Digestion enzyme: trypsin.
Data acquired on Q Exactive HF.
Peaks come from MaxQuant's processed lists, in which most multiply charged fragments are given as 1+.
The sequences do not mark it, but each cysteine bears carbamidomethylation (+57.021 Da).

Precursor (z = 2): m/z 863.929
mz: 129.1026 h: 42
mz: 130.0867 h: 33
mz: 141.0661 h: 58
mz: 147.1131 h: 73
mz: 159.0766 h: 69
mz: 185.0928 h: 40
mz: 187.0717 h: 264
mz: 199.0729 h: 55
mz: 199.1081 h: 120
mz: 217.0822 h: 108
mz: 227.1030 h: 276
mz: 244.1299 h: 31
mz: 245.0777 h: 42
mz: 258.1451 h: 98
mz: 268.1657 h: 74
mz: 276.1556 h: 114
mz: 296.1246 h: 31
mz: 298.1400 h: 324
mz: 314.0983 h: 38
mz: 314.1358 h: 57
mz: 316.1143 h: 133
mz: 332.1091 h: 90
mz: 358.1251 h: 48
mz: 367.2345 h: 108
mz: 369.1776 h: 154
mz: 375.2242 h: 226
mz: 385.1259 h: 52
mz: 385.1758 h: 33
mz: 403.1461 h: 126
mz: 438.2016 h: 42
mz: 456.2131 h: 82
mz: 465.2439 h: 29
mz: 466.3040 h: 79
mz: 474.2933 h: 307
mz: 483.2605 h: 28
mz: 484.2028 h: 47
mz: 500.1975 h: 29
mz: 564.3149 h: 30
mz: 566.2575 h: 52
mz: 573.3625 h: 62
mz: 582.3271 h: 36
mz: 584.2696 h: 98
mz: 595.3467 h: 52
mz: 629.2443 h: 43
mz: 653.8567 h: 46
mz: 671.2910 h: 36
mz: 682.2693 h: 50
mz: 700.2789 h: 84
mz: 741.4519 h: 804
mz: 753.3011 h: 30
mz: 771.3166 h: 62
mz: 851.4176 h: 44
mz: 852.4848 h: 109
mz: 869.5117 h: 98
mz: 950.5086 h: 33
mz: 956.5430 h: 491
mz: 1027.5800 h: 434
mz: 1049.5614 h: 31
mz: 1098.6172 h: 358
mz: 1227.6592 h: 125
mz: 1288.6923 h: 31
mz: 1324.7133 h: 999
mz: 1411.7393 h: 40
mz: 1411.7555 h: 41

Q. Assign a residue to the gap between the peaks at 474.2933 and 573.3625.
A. Peak-to-peak difference 99.0692; matches valine (V), residue mass 99.0684.

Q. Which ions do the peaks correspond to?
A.
| m/z | ion |
|---|---|
| 129.1026 | y1-H2O |
| 130.0867 | y1-NH3 |
| 147.1131 | y1 |
| 159.0766 | a2 |
| 185.0928 | int. SP |
| 187.0717 | b2 |
| 199.0729 | int. ES-H2O |
| 199.1081 | int. PE-CO |
| 217.0822 | int. ES |
| 227.1030 | int. PE |
| 245.0777 | int. DE |
| 258.1451 | y2-H2O |
| 268.1657 | int. PAV |
| 276.1556 | y2 |
| 296.1246 | int. ESP-H2O |
| 298.1400 | int. PEA |
| 314.0983 | int. DES-H2O |
| 314.1358 | int. ESP |
| 316.1143 | b3 |
| 332.1091 | int. DES |
| 367.2345 | int. PAVV |
| 369.1776 | int. PEAA |
| 375.2242 | y3 |
| 403.1461 | b4 |
| 456.2131 | int. PEAAS |
| 466.3040 | int. PAVVV |
| 474.2933 | y4 |
| 500.1975 | b5 |
| 573.3625 | y5 |
| 584.2696 | int. PEAASQ |
| 595.3467 | int. PAVVVE |
| 629.2443 | b6 |
| 653.8567 | y13-H2O^2+ |
| 682.2693 | b7-H2O |
| 700.2789 | b7 |
| 741.4519 | y7 |
| 753.3011 | b8-H2O |
| 771.3166 | b8 |
| 852.4848 | y8-NH3 |
| 869.5117 | y8 |
| 956.5430 | y9 |
| 1027.5800 | y10 |
| 1098.6172 | y11 |
| 1227.6592 | y12 |
| 1324.7133 | y13 |
| 1411.7393 | y14 |

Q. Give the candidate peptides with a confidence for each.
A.
  ADESPEAASQPAVVVEK, probability 99%

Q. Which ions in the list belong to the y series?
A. y1, y2, y3, y4, y5, y7, y8, y9, y10, y11, y12, y13 and y14.